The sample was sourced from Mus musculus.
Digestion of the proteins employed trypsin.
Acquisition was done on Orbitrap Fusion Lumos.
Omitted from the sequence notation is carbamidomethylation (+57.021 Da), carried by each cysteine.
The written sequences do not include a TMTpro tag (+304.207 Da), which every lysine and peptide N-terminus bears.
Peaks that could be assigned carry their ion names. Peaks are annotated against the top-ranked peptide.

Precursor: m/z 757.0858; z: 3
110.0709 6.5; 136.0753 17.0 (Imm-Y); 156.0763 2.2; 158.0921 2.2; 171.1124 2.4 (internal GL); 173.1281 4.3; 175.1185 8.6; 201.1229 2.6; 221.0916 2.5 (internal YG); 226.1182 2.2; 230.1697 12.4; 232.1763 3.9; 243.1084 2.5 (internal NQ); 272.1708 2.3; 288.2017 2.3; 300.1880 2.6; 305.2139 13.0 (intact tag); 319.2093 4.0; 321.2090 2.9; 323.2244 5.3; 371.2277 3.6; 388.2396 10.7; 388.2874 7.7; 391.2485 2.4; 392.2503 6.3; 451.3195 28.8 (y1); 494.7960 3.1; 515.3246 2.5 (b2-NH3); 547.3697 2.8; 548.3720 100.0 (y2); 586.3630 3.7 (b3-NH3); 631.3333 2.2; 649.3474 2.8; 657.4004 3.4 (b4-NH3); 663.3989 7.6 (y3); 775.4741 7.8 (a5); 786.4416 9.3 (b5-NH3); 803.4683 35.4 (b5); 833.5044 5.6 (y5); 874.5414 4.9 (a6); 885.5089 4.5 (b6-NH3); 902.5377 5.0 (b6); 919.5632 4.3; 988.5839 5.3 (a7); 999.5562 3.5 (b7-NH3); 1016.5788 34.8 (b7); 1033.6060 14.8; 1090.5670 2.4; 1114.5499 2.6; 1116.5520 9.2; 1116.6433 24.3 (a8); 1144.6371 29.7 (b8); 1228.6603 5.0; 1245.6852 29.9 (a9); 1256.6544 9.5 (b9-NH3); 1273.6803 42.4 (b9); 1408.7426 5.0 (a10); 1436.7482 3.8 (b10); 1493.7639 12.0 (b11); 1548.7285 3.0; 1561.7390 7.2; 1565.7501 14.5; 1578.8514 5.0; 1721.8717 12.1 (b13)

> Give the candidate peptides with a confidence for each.
RAAAEVNQEYGLDPK [confident]